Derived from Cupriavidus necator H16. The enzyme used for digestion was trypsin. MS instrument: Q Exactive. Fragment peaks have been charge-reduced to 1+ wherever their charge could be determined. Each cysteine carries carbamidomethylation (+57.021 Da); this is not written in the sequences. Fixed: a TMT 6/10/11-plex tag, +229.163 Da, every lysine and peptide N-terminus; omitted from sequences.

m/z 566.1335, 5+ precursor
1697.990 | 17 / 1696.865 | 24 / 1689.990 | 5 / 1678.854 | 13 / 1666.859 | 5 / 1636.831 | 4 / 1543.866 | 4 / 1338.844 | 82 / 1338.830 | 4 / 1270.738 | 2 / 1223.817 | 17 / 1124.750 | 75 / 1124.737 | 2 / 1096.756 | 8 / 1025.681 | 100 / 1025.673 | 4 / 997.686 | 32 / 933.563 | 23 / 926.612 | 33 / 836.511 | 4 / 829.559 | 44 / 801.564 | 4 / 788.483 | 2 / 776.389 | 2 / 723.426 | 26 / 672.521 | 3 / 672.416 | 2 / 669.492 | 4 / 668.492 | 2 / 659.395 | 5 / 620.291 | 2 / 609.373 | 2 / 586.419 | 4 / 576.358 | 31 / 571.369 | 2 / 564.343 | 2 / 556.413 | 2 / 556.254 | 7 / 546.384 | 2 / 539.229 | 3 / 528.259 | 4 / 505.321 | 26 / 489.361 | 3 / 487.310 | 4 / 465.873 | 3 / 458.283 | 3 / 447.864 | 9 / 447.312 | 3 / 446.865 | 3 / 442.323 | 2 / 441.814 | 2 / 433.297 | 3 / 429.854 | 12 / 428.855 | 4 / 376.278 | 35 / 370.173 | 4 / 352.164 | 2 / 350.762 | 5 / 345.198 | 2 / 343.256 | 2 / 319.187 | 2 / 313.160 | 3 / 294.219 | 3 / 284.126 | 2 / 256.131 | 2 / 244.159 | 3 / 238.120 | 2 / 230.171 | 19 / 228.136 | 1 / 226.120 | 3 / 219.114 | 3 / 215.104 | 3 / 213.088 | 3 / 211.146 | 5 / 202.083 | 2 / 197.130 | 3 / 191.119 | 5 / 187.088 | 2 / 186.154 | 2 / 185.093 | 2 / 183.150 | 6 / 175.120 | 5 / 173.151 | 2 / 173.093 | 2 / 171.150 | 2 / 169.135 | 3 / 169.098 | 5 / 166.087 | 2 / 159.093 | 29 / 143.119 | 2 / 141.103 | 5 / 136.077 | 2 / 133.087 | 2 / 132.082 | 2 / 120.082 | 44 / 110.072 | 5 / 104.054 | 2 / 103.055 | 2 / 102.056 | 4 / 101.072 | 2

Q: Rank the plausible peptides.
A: KLEPVVVDPASNWPLFAEK - almost certain, 99%

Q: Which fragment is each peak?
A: 102.06 is E immonium; 120.08 is F immonium; 141.10 is internal PA-CO; 159.09 is W immonium; 169.10 is internal PA; 169.14 is internal PV-CO; 183.15 is internal PL-CO; 185.09 is internal DP-CO; 191.12 is internal FA-CO; 197.13 is internal PV; 202.08 is internal SN; 211.15 is internal PL; 213.09 is internal DP; 215.10 is internal VD; 219.11 is internal FA; 230.17 is tag ion; 238.12 is internal PAS-H2O; 244.16 is y(2)-H2O 2+; 256.13 is internal PAS; 284.13 is internal DPA; 294.22 is b(1) 2+; 350.76 is b(2) 2+; 370.17 is internal PASN; 376.28 is y(1); 458.28 is y(6)-H2O 2+; 487.31 is y(2)-H2O; 505.32 is y(2); 556.25 is internal PASNW; 576.36 is y(3); 672.52 is a(2); 723.43 is y(4); 788.48 is b(11)-H2O 2+; 801.56 is a(3); 829.56 is b(3); 836.51 is y(5); 926.61 is b(4); 933.56 is y(6); 997.69 is a(5); 1025.67 is b(5); 1096.76 is a(6); 1124.75 is b(6); 1223.82 is b(7); 1338.84 is b(8); 1689.99 is b(12)-H2O

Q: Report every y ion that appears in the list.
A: y1, y2, y3, y4, y5 and y6.

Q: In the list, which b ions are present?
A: b1, b2, b3, b4, b5, b6, b7 and b8.

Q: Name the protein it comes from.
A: Putative branched-chain amino acid transport protein (ABC superfamily, peri_bind) (CNECB9_4980021, A0A1K0IN95), residues 72 to 90; the same sequence is also encoded elsewhere (other genes: 2).

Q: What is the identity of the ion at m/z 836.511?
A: The peak at m/z 836.511 is y(5): the last 5 residues (LFAEK), charge 1+.